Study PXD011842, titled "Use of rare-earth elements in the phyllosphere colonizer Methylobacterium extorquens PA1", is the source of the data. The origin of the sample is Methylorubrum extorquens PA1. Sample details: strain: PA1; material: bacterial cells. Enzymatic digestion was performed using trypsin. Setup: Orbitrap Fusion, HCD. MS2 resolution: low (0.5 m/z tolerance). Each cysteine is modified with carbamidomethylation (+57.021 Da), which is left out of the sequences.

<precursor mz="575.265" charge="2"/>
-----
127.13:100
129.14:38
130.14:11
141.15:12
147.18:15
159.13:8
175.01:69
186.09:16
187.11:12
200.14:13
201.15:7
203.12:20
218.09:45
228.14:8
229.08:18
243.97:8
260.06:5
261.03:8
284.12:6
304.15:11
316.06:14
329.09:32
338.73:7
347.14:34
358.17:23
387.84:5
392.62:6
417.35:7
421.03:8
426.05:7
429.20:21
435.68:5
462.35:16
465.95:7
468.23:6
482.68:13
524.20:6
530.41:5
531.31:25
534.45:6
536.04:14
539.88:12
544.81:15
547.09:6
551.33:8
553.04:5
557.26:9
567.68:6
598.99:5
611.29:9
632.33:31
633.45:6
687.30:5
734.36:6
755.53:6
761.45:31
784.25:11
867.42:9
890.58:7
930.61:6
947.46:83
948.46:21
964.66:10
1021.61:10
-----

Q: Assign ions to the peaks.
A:
175.01 a2 or y1
186.09 b2-NH3
203.12 b2
260.06 b3
304.15 y2
417.35 y3
531.31 y4
539.88 y9++
632.33 y5
633.45 y5 isotope
761.45 y6
890.58 y7
947.46 y8
948.46 y8 isotope

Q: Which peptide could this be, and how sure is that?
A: AMGEETNLER
Confidence in the match: very strong

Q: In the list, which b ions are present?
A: b2 and b3.

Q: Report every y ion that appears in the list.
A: y2, y3, y4, y5, y6, y7, y8 and y9.

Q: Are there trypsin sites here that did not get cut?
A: No missed cleavages.

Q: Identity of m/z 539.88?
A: Ion: y9++. m/z: 539.88. Corresponds to the last 9 residues (MGEETNLER), charge 2+.